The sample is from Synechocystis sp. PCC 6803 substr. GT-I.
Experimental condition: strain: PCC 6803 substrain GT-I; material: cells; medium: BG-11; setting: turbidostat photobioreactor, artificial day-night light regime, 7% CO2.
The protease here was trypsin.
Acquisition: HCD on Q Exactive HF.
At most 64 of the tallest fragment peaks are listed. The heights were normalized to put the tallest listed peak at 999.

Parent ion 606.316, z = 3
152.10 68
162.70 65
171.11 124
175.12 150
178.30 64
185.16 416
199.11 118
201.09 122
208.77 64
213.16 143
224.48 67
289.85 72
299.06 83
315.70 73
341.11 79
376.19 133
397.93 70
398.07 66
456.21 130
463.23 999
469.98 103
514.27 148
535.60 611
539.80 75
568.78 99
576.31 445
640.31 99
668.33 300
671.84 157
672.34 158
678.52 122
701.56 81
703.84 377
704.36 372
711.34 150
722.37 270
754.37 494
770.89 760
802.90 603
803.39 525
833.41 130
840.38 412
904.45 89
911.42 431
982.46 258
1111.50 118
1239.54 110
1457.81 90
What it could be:
1) VIPTAQATNLTM[Oxidation]NRDR - good, 90%
Mods: oxidation on M12; Molecular formula: C74H129N25O26S; Monoisotopic mass: 1815.9261 Da; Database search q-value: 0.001; Protein's organism: Synechocystis sp.; Observed mass: 1815.926 Da; Order not shown by the fragments: V1-I2, Q6-A7, T8-D15
Annotated peaks: 175.12 -> y1, 185.16 -> a2, 213.16 -> b2, 535.60 -> y14(3+), 568.78 -> y9(2+), 668.33 -> y11(2+), 671.84 -> y12-64(2+), 672.34 -> y12-64(2+) isotope, 703.84 -> y12(2+), 722.37 -> y13-64(2+), 754.37 -> y13(2+), 770.89 -> y14-64(2+), 802.90 -> y14(2+)